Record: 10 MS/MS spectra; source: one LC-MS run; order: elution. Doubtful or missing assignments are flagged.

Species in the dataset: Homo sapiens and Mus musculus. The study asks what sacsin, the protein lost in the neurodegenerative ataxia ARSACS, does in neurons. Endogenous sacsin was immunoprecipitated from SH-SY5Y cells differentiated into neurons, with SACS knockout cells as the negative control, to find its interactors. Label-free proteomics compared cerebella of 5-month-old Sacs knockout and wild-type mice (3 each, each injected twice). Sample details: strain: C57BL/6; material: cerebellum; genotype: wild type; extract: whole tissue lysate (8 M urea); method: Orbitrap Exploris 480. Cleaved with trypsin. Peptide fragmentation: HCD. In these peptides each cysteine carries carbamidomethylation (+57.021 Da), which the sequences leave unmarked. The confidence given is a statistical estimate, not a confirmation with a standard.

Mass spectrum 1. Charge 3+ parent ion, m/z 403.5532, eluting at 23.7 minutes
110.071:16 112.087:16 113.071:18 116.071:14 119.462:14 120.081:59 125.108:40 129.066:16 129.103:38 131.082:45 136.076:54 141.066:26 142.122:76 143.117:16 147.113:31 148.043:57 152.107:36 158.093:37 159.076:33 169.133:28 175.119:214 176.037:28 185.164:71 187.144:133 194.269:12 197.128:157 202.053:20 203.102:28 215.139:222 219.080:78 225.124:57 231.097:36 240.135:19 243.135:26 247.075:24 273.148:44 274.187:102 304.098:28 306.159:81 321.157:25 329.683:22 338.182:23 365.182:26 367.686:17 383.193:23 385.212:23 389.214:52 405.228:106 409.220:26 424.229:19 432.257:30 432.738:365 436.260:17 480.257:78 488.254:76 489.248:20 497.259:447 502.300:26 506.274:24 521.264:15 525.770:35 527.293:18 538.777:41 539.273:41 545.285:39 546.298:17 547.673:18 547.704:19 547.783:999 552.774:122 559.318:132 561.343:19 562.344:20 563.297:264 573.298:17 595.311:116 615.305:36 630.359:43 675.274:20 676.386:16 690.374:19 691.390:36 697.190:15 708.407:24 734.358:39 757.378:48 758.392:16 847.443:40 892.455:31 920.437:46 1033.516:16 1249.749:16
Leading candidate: LTELRDAAYR selected as M+1
Probability correct: 0.99
Close rivals: none
Modifications: none; From protein: Kelch repeat and BTB domain-containing protein 11 (Kbtbd11, Q8BNW9); Neutral mass: 1207.638 Da (M+1 peak)
Fragment ions: y9++ 547.78 | y8++ 497.26 | y7++ 432.74 | b2+ 215.14 | y1+ 175.12 | b2-H2O+ 197.13 | a2+ 187.14 | y4+ 480.26 | y8-H2O++ 488.25 | EL-H2O internal 225.12 | Y immonium 136.08 | y9-NH3++ 539.27 | y9-H2O++ 538.78 | y7-NH3+ 847.44 | y6-NH3+ 734.36 | y1-NH3+ 158.09 | TE internal 231.10 | TE-CO internal 203.10 | y3+ 409.22 | EL internal 243.14 | y2-NH3+ 321.16 | y2+ 338.18 | y6-NH3++ 367.69 | R-NH3 immonium 112.09

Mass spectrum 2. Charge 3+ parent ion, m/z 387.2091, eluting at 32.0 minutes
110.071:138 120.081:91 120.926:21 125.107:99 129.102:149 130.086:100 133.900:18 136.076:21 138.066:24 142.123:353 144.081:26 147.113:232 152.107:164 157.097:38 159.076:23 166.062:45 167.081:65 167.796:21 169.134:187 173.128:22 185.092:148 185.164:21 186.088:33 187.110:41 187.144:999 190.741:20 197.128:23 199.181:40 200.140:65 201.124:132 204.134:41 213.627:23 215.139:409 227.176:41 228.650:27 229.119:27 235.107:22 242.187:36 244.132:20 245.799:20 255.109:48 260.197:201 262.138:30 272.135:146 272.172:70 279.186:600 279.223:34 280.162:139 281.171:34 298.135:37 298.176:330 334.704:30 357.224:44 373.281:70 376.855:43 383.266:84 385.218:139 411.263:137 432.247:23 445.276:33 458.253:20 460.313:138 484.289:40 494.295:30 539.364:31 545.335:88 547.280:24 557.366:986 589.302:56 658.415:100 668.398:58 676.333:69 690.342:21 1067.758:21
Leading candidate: DRIVSMT[Dehydrated]LDK
Probability correct: 0.30
Close rivals: none
Neutral mass: 1158.605 Da
Fragment ions: y1+ 147.11 | y1-H2O+ 129.10 | b2+ 272.14 | b3+ 385.22 | y1-NH3+ 130.09 | y6+ 676.33 | y5+ 589.30 | b2-NH3+ 255.11 | a3+ 357.22 | b4+ 484.29 | y2+ 262.14 | y2-H2O+ 244.13

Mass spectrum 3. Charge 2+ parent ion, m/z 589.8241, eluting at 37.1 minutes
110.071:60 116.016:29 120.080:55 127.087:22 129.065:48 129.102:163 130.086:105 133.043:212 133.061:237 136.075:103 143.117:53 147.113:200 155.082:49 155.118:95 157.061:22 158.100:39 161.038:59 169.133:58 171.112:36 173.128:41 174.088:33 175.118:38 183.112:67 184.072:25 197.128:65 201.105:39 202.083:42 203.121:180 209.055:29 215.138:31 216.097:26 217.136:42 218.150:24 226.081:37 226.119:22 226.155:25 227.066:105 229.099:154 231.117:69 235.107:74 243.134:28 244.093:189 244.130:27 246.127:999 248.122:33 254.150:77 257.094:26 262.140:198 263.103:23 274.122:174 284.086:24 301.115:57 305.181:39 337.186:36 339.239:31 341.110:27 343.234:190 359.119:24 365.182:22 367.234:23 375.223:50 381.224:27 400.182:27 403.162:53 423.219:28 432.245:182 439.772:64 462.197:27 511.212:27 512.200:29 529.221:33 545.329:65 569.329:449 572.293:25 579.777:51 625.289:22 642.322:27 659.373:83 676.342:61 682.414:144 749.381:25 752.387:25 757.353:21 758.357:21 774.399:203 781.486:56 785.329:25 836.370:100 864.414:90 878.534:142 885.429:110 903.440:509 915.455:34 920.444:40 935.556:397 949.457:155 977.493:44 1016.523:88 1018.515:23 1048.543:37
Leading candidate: N[Deamidated]QGPVIPEPVK
Probability correct: 0.75
Close rivals: NQ[Deamidated]GPVIPEPVK (prob. 0.25)
From protein: Microtubule-associated protein 6 (Map6, Q7TSJ2); Neutral mass: 1177.634 Da
Fragment ions under the best match: y5+ 569.33 | y9+ 935.56 | y1+ 147.11 | y3+ 343.23 | b2+ 244.09 | y1-H2O+ 129.10 | y6+ 682.41 | y8+ 878.53 | y1-NH3+ 130.09 | b2-NH3+ 227.07 | GPV internal 254.15 | y8++ 439.77 | b3+ 301.12 | y7+ 781.49 | b2-H2O+ 226.08 | b9-H2O+ 915.46 | a2+ 216.10 | b3-NH3+ 284.09 | GPVI internal 367.23

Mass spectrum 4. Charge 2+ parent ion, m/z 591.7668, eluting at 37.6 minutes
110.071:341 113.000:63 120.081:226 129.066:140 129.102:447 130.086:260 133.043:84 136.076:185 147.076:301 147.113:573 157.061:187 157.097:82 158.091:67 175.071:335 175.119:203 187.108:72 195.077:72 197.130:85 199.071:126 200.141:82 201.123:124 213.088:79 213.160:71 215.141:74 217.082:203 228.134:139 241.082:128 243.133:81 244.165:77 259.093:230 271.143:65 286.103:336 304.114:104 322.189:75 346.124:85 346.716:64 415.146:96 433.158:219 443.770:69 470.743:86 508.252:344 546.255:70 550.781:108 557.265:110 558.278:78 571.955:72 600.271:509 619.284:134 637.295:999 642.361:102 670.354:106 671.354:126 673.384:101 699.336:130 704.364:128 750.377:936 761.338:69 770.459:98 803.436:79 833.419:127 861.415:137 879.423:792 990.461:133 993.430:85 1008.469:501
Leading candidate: SSEEIES[Formyl]AFR
Probability correct: 0.90
Close rivals: none
Modifications: formylation on S7; Neutral mass: 1181.519 Da
Fragment ions: y5+ 637.30 | y6+ 750.38 | y7+ 879.42 | y8+ 1008.47 | y4+ 508.25 | b3-H2O+ 286.10 | b2+ 175.07 | a2+ 147.08 | EE internal 259.09 | F immonium 120.08 | b4+ 433.16 | y1+ 175.12 | SE internal 217.08 | b2-H2O+ 157.06 | y7-H2O+ 861.42 | y5-H2O+ 619.28 | y8-H2O+ 990.46 | EE-H2O internal 241.08 | SE-H2O internal 199.07 | b3+ 304.11 | b4-H2O+ 415.15 | SEE internal 346.12 | EI internal 243.13 | y2+ 322.19 | EI-CO internal 215.14 | y1-NH3+ 158.09

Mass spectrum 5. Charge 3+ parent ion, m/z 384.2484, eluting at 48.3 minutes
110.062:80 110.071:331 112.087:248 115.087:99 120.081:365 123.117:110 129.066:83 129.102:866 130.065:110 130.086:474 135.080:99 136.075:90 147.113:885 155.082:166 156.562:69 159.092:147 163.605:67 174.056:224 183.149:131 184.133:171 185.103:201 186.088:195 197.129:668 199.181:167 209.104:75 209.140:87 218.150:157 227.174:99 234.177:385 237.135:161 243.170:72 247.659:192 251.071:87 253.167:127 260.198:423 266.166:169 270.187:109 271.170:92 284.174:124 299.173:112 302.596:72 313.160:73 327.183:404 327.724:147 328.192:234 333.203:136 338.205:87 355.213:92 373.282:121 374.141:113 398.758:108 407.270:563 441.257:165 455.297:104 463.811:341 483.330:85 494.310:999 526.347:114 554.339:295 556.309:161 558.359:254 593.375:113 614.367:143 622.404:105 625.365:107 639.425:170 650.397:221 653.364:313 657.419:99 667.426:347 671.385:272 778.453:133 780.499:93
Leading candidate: [Glu->pyro-Glu]-ELLRVGQLLK
Probability correct: 0.75
Close rivals: none
Neutral mass: 1149.723 Da
Fragment ions: b4+ 494.31 | y1+ 147.11 | y1-H2O+ 129.10 | a2+ 197.13 | y7++ 407.27 | y1-NH3+ 130.09 | y2+ 260.20 | y8++ 463.81 | y5+ 558.36 | R-NH3 immonium 112.09 | b6+ 650.40 | b4++ 247.66 | RVGQ internal 441.26 | b7+ 778.45 | y3+ 373.28 | b5+ 593.38 | GQL internal 299.17 | y7-NH3++ 398.76 | a6+ 622.40 | y8-NH3++ 455.30 | y6+ 657.42 | y5-NH3++ 271.17 | b3+ 338.21 | y4-H2O+ 483.33 | y2-NH3+ 243.17

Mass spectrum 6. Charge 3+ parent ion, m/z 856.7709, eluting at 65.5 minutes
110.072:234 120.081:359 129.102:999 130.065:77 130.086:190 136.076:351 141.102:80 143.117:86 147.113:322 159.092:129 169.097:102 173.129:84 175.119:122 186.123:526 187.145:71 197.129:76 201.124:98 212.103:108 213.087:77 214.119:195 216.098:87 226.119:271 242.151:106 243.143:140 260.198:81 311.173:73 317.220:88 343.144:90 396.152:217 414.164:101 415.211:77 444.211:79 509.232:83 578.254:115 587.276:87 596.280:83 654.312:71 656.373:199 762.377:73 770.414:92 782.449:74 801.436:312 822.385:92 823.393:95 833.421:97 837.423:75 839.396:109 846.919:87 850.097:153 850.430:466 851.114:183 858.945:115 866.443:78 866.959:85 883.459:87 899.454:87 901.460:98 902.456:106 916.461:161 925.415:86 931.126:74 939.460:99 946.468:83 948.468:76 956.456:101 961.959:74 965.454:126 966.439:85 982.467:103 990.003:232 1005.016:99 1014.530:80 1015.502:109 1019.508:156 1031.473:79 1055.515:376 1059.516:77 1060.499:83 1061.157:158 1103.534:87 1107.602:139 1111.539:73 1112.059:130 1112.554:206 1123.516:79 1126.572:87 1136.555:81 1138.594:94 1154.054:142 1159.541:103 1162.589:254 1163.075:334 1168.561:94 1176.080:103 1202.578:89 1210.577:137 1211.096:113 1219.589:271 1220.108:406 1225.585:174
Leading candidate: KNTIMFDDIGRNFLMNPQNGLK selected as M+2
Probability correct: 0.99
Close rivals: none
Modifications: none; Neutral mass: 2567.291 Da (M+2 peak)
Fragment ions: y1-H2O+ 129.10 | precursor-NH3+++ 850.43 | y18++ 1055.52 | F immonium 120.08 | y1+ 147.11 | y14++ 801.44 | y21++ 1219.59 | b2-NH3+ 226.12 | y20++ 1162.59 | y17++ 990.00 | y19++ M+1 1112.55 | y6+ 656.37 | y1-NH3+ 130.09 | y16++ 916.46 | precursor-H2O+++ 850.10 | b20++ 1154.05 | b2+ 243.14 | b21++ 1210.58 | y19++ 1112.06 | b8+ 965.45 | y15++ 858.95 | y21-NH3++ 1211.10 | y8+ M+1 902.46 | y8+ 901.46 | b14++ 833.42 | y7+ 770.41 | MNP internal 343.14 | y3+ 317.22 | y19-NH3++ 1103.53 | b9-H2O+ 1060.50 | y2+ 260.20 | y9+ 1014.53 | b18-H2O++ 1059.52

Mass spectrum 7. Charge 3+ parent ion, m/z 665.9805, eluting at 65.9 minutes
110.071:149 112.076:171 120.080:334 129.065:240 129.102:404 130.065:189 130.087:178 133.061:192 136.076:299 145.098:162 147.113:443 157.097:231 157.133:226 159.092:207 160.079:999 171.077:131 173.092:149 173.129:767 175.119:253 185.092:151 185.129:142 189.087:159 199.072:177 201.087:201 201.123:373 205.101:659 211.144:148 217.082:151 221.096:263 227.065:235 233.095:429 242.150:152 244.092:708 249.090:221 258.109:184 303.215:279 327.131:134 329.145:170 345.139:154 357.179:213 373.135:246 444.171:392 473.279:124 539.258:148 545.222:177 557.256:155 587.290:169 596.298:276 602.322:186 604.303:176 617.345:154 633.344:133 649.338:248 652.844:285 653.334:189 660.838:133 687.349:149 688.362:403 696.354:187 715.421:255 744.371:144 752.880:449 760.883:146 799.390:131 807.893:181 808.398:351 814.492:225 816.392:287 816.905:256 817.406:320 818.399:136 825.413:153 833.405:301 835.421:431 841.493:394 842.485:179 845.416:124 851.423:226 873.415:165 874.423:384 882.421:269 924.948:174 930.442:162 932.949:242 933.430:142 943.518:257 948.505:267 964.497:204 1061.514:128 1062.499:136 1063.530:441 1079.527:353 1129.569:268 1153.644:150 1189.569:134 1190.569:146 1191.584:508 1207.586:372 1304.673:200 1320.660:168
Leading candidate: M[Oxidation]TDQEAIQDLWQW[Dioxidation]RK
Probability correct: 0.55
Close rivals: M[Oxidation]TDQEAIQDLW[Dioxidation]QWRK (prob. 0.30)
Neutral mass: 1994.920 Da
Fragment ions under the best match: y8+ 1191.58 | y11++ 752.88 | y1+ 147.11 | y7+ 1063.53 | y5+ 835.42 | y1-H2O+ 129.10 | y10++ 688.36 | DQEA internal 444.17 | y13++ 874.42 | y12-NH3++ 808.40 | y12++ M+1 817.41 | y9++ 652.84 | y2+ 303.22 | y8++ 596.30 | y6+ 948.51 | a2+ 221.10 | y12++ 816.91 | y4+ 649.34 | DQE internal 373.14 | b2+ 249.09 | IQD internal 357.18 | W immonium 159.09 | y9+ 1304.67 | y1-NH3+ 130.09 | y14++ 924.95 | QEA internal 329.15 | y8-H2O++ 587.29 | TDQ internal 345.14 | b2-CH4SO+ 185.09 | y11-NH3++ 744.37 | y5-NH3+ 818.40 | TDQ-H2O internal 327.13

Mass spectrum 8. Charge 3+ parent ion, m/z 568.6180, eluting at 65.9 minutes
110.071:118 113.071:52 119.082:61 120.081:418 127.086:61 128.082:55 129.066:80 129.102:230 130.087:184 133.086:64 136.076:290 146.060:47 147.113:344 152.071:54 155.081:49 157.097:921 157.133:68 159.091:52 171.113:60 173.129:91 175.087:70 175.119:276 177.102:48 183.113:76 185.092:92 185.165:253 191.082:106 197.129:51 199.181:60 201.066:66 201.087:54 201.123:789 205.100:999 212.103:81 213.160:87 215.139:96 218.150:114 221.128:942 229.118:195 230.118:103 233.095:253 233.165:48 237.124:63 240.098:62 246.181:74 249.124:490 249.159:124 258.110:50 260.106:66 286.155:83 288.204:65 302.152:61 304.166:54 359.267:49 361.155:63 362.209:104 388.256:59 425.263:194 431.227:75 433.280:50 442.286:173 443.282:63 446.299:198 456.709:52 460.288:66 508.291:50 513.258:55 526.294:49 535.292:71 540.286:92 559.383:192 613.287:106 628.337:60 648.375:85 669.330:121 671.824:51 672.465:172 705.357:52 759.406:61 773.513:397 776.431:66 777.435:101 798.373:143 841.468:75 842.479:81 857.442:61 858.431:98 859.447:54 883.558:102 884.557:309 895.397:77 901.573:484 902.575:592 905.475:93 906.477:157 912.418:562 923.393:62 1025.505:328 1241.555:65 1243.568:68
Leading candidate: TFLVW[Dioxidation]INEEDHLR
Probability correct: 0.90
Close rivals: none
Modifications: dioxidation on W5; From protein: Creatine kinase B-type (Ckb, Q04447); Neutral mass: 1702.832 Da
Fragment ions: a2+ 221.13 | y7+ 912.42 | b2+ 249.12 | F immonium 120.08 | y8+ 1025.51 | y1+ 175.12 | y3+ 425.26 | b7+ 906.48 | y6+ 798.37 | y5+ 669.33 | H immonium 110.07 | y9-H2O++ 613.29 | b3+ 362.21 | y4+ 540.29 | y7-NH3+ 895.40 | LVW[Dioxidation] internal 431.23 | y9+ 1243.57 | y2+ 288.20 | y8++ 513.26 | y7++ 456.71 | W immonium 159.09 | y10++ 671.82

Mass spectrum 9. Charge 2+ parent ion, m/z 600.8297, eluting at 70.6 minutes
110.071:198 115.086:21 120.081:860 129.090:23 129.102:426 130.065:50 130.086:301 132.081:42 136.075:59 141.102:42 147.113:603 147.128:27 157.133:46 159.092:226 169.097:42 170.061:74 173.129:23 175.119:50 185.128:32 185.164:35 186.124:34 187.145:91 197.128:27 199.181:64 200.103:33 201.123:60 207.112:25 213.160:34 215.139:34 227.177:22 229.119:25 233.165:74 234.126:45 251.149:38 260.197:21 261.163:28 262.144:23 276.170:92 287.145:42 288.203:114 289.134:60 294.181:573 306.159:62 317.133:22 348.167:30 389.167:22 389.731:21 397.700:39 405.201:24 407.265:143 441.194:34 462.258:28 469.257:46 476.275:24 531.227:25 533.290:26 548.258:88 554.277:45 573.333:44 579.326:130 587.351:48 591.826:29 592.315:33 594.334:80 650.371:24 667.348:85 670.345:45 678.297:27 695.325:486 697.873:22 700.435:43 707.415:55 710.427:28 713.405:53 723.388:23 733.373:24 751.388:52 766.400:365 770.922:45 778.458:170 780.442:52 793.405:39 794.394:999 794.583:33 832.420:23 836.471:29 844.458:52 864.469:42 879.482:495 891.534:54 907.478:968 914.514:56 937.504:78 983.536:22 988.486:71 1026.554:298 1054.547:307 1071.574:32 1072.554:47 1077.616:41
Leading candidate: [Carbamyl]-SRGFGFVLFK
Probability correct: 0.70
Close rivals: none
Neutral mass: 1199.645 Da
Fragment ions: b7+ 794.39 | b8+ 907.48 | F immonium 120.08 | y1+ 147.11 | y2+ 294.18 | a8+ 879.48 | b6+ 695.33 | y1-H2O+ 129.10 | a7+ 766.40 | b9+ 1054.55 | y1-NH3+ 130.09 | a9+ 1026.55 | y3+ 407.27 | y2-H2O+ 276.17 | b5+ 548.26 | y8+ 914.51 | b2+ 287.15 | b7++ 397.70 | VL-CO internal 185.16 | VL internal 213.16 | precursor-NH3++ 592.32 | b6++ 348.17 | precursor-H2O++ 591.83 | y6+ 710.43 | b6-NH3+ 678.30 | b5-NH3+ 531.23

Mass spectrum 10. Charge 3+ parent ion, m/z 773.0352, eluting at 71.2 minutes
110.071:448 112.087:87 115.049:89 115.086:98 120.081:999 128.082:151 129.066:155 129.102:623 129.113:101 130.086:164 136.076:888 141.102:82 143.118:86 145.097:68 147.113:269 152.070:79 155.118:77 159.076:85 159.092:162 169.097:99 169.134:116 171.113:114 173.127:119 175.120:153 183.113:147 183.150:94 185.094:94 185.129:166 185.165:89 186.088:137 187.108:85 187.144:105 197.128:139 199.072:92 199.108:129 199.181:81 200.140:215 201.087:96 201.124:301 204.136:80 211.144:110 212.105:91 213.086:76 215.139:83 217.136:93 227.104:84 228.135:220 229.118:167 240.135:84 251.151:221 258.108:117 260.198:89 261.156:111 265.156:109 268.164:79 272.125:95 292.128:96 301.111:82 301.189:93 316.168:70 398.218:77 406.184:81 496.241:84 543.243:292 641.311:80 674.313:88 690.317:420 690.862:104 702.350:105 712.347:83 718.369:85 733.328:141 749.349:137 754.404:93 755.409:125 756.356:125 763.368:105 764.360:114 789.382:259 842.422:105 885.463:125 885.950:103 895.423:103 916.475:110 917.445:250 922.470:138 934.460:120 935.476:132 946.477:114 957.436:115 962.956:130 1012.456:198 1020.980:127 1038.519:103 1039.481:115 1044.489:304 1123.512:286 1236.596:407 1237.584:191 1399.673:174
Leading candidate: DLYMLRDSELYQVFHACR selected as M+1
Probability correct: 0.99
Close rivals: none
Modifications: only the fixed ones; From protein: Dihydropyrimidinase-related protein 5 (Dpysl5, Q9EQF6); Neutral mass: 2316.084 Da (M+1 peak)
Fragment ions: F immonium 120.08 | Y immonium 136.08 | H immonium 110.07 | y5+ 690.32 | b10+ 1236.60 | y16++ 1044.49 | a2+ 201.12 | y4+ 543.24 | b9+ 1123.51 | y6+ 789.38 | y7+ 917.45 | b11+ 1399.67 | b2+ 229.12 | y1+ 175.12 | y15++ 962.96 | b12++ 764.36 | R immonium 129.11 | y4++ 272.13 | R-NH3 immonium 112.09 | y3+ 406.18